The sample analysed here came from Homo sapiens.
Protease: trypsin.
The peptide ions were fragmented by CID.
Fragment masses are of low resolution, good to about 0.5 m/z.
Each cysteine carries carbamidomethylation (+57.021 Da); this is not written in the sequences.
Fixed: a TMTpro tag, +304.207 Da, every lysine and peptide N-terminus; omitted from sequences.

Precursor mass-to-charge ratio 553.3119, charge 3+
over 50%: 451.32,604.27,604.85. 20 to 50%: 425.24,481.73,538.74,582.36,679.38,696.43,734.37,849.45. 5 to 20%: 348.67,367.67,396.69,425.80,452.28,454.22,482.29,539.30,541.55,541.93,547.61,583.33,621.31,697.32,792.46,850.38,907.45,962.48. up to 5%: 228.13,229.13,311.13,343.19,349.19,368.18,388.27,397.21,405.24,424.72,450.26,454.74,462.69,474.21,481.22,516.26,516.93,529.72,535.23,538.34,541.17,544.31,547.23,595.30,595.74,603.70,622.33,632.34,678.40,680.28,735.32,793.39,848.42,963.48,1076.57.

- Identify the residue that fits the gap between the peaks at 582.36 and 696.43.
  Spacing 114.07 -> asparagine (N), residue mass 114.04.

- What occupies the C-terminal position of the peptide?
  Lysine (K)

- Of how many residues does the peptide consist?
  The peptide is 9 residues long.

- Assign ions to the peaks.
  {"348.67": "y(3)++", "367.67": "b(4)++", "405.24": "y(4)++", "425.24": "b(5)++", "451.32": "y(1)+", "452.28": "y(1)+ iso1", "454.22": "y(5)-NH3++ or y(5)-H2O++", "462.69": "y(5)++", "481.73": "b(6)++", "538.74": "b(7)++", "547.61": "precursor-H2O+++", "582.36": "y(2)+", "583.33": "y(2)+ iso1", "604.27": "b(8)++", "621.31": "b(3)+", "622.33": "b(3)+ iso1", "678.40": "y(3)-H2O+", "679.38": "y(3)-NH3+", "680.28": "y(3)-NH3+ iso1", "696.43": "y(3)+", "697.32": "y(3)+ iso1", "734.37": "b(4)+", "735.32": "b(4)+ iso1", "792.46": "y(4)-NH3+", "793.39": "y(4)-NH3+ iso1", "849.45": "b(5)+", "850.38": "b(5)+ iso1", "907.45": "y(5)-NH3+", "962.48": "b(6)+", "963.48": "b(6)+ iso1", "1076.57": "b(7)+"}

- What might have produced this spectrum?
  MNALDLNMK
Chance of being right: 0.99

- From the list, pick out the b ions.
  b3, b4, b5, b6, b7 and b8.

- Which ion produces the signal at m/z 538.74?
  The ion observed at m/z 538.74 is b(7)++. It represents the first 7 residues (MNALDLN), charge 2+.